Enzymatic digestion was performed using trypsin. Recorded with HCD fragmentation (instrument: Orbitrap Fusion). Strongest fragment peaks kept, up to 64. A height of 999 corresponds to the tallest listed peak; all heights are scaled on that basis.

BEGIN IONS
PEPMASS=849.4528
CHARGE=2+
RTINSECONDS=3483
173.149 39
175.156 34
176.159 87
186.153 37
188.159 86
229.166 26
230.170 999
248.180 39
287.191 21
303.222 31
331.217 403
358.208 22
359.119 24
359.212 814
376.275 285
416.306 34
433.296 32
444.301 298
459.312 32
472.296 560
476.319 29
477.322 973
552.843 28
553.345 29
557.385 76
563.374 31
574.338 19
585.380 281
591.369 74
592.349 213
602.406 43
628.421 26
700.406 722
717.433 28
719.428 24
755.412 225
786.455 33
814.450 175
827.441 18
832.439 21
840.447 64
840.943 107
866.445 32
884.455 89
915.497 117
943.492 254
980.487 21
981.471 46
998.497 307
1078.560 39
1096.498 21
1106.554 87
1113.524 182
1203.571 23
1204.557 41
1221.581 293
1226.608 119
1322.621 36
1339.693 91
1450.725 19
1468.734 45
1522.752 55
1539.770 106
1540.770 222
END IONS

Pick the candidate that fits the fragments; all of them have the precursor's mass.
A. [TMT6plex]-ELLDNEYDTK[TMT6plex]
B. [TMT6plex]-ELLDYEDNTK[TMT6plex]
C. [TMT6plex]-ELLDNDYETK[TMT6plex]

A, that is, [TMT6plex]-ELLDNEYDTK[TMT6plex]. Matched b and y ion counts: 18 for A, 13 for B and 14 for C.

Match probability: 99%
Fragment ions: 376.275 [y1], 477.322 [y2], 592.349 [y3], 755.412 [y4], 884.455 [y5], 998.497 [y6], 1113.524 [y7], 1226.608 [y8], 1339.693 [y9], 359.212 [b1], 472.296 [b2], 585.380 [b3], 700.406 [b4], 814.450 [b5], 943.492 [b6], 1106.554 [b7], 1221.581 [b8], 1322.621 [b9], 459.312 [y2-H2O], 574.338 [y3-H2O], 866.445 [y5-H2O], 980.487 [y6-H2O], 981.471 [y6-NH3], 1096.498 [y7-NH3], 1203.571 [b8-H2O], 1204.557 [b8-NH3], 331.217 [a1], 444.301 [a2], 557.385 [a3], 786.455 [a5], 915.497 [a6], 1078.560 [a7], 840.447 [precursor-H2O(2+)], 840.943 [precursor-NH3(2+)], 359.119 [int DNE], 230.170 [tag ion]